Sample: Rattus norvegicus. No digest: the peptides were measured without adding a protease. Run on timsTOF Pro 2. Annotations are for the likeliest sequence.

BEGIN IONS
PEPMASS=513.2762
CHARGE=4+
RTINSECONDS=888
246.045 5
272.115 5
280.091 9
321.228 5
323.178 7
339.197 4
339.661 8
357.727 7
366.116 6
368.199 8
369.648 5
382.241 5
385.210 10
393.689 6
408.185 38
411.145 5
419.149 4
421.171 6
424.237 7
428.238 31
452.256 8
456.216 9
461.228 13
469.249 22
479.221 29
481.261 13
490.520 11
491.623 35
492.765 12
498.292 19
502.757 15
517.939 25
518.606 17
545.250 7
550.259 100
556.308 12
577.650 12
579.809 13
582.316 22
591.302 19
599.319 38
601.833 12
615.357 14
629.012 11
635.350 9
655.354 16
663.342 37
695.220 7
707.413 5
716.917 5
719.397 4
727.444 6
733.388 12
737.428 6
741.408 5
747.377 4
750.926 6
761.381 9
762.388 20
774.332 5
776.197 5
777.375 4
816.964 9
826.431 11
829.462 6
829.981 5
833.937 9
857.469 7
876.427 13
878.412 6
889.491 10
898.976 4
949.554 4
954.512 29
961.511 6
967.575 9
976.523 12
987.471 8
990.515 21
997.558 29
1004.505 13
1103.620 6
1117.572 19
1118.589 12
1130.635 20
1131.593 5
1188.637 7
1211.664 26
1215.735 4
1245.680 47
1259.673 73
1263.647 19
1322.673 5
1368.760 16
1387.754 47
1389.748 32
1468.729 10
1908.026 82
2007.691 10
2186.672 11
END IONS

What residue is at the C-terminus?
M, that is, methionine.

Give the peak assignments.
280.091 y2, 408.185 y3, 479.221 y4, 550.259 y5, 663.342 y6, 517.939 y13+++, 833.937 y14++, 1908.026 y16, 954.512 y16++, 967.575 b9, 323.178 b9+++, 1130.635 b10, 1259.673 b11, 1387.754 b12, 750.926 b13++, 629.012 b17+++, 727.444 y7-CH4SO, 889.491 y15-NH3++, 481.261 b5-H2O, 949.554 b9-H2O, 385.210 DIR internal, 421.171 QYE internal

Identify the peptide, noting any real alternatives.
1) AALKDIRAQYEKLAAKNM[Oxidation], almost certain, 99%